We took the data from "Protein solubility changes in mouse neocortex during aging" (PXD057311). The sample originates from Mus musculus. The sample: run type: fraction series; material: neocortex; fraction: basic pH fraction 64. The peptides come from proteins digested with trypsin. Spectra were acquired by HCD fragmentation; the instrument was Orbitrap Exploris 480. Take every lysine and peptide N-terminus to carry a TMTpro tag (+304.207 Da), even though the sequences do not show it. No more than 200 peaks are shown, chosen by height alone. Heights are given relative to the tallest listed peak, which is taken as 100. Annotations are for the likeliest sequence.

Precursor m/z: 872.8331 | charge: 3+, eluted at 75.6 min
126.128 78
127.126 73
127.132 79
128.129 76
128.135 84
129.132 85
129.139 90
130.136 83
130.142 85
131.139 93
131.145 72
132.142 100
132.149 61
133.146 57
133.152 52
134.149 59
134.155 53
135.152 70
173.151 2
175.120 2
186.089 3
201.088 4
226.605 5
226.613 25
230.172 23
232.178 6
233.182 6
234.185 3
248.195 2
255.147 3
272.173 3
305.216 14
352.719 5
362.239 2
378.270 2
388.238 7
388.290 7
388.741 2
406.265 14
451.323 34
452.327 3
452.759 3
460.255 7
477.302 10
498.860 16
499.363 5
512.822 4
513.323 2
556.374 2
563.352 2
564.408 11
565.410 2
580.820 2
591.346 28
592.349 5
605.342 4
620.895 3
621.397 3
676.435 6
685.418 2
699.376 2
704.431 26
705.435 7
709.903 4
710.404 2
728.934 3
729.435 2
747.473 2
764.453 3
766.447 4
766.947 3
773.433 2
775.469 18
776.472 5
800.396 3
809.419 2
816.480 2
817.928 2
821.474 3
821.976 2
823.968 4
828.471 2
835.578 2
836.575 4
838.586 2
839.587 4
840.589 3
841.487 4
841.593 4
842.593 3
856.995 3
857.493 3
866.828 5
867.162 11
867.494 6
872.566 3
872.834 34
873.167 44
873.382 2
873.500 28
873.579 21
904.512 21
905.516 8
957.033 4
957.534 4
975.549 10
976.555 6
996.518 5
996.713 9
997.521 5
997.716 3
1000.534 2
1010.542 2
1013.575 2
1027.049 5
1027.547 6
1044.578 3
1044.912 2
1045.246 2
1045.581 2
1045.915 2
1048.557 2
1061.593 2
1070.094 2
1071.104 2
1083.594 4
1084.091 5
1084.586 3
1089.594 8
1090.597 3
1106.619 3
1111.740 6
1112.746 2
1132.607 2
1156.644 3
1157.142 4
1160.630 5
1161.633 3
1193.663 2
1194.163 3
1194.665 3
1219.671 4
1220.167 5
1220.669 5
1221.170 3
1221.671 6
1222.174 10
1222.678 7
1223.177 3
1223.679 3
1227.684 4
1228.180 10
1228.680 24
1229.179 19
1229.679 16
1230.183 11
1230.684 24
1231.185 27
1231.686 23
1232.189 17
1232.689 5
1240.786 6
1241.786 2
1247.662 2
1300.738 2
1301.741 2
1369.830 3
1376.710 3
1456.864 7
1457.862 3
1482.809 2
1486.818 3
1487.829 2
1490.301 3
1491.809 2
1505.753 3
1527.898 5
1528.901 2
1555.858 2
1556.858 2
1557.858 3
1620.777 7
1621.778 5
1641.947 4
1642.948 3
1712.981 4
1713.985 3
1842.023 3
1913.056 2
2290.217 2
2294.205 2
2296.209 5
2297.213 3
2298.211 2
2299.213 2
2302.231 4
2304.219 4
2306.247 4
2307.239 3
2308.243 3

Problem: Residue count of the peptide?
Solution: Residues: 16.

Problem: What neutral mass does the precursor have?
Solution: It comes to 2615.477 Da, via (m/z − 1.00728) × 3.

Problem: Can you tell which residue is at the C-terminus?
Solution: Residue: lysine (K).

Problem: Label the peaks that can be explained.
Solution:
tag reporter	132.142
tag reporter	131.139
tag reporter	129.139
tag reporter	130.142
tag reporter	129.132
tag reporter	128.135
tag reporter	130.136
tag reporter	127.132
tag reporter	126.128
tag reporter	128.129
tag reporter	127.126
tag reporter	131.145
tag reporter	135.152
tag reporter	132.149
tag reporter	134.149
tag reporter	133.146
tag reporter	134.155
tag reporter	133.152
p^3 13C	873.167
y1	451.323
p^3	872.834
b3	591.346
p^3 13C2	873.500
b4	704.431
b6	904.512
b5	775.469
y3^2	498.860
b1	406.265
tag ion	305.216
y2	564.408
p-17^3	867.162
b7	975.549
b2	477.302
y3	996.713
b8	1089.594
b6 13C	905.516
b4 13C	705.435
a10 13C3	1222.678
y7	1456.864
b13	1620.777
a4	676.435
p-17^3 13C	867.494
a10 13C2	1221.671
b14^2 13C	1027.547
b7 13C	976.555
y4	1111.740
y5	1240.786
b9	1160.630
b13 13C	1621.778
y3^2 13C	499.363
b3 13C	592.349
b15^2 13C	1084.091
y8	1527.898
b14^2	1027.049
a10 13C	1220.669
p-18^3	866.828
b5 13C	776.472
y9	1641.947
b15^2	1083.594
a10	1219.671
y10	1712.981
y12^2 13C	957.534
y12^2	957.033
int(AE)	201.088
int(AN)	186.089
y7 13C	1457.862
b8 13C	1090.597
y9^2	821.474
y1 13C	452.327
y7^2	728.934
y10^2 13C	857.493
b9 13C	1161.633
y3 13C	997.716
y8^2	764.453
y10^2	856.995
b12	1505.753
b11	1376.710
y6	1369.830
y5^2 13C	621.397
b15^2 13C2	1084.586
y5^2	620.895
y9 13C	1642.948
y10 13C	1713.985
y11	1842.023
y7^2 13C	729.435
y8 13C	1528.901
y5 13C	1241.786
a3	563.352
y13^2	1013.575
y4^2	556.374
b10	1247.662
a1	378.270
y9^2 13C	821.976
y2 13C	565.410
y6^2	685.418
y14-18^2	1061.593
y12	1913.056
y4 13C	1112.746
a5	747.473

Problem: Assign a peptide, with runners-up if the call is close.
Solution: TANLAEANASEEDKIK, probability 99%

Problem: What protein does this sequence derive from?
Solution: E3 ubiquitin-protein ligase RBBP6 (Rbbp6, P97868), residues 117 to 132.

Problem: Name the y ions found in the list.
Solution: y1, y2, y3, y4, y5, y6, y7, y8, y9, y10, y11, y12 and y13.

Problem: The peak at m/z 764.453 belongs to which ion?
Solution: The ion y8^2 gives the peak at m/z 764.453; it corresponds to the last 8 residues (ASEEDKIK), charge 2+.